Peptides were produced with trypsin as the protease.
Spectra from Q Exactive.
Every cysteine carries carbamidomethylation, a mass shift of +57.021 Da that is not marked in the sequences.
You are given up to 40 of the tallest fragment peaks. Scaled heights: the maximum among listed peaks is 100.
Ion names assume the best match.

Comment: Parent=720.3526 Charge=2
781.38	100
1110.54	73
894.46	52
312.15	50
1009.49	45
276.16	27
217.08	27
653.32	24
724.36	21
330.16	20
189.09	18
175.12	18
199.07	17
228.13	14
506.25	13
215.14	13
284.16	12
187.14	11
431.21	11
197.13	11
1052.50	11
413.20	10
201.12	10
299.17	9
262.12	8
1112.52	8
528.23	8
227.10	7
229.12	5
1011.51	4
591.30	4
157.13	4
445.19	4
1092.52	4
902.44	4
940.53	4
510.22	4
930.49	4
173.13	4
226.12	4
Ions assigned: 175.12 [y1]; 187.14 [int. TI-CO]; 189.09 [a2]; 197.13 [int. TI-H2O]; 199.07 [b2-H2O]; 201.12 [int. N(deam)L-CO]; 215.14 [int. TI]; 217.08 [b2]; 229.12 [int. N(deam)L]; 276.16 [y2]; 312.15 [b3-H2O]; 330.16 [b3]; 413.20 [b4-H2O]; 431.21 [b4]; 506.25 [y4]; 528.23 [b5-H2O]; 653.32 [y5]; 724.36 [y6]; 781.38 [y7]; 894.46 [y8]; 1009.49 [y9]; 1092.52 [y10-H2O]; 1110.54 [y10]
Sequences that fit: {"DTITN(deam)LGAFTETR": 0.99}
Chemical formula: C61H98N16O24 | Matched intensity: 84% | Measured neutral mass: 1438.691 Da | Stretches of unproven order: D1-T2, T10-E11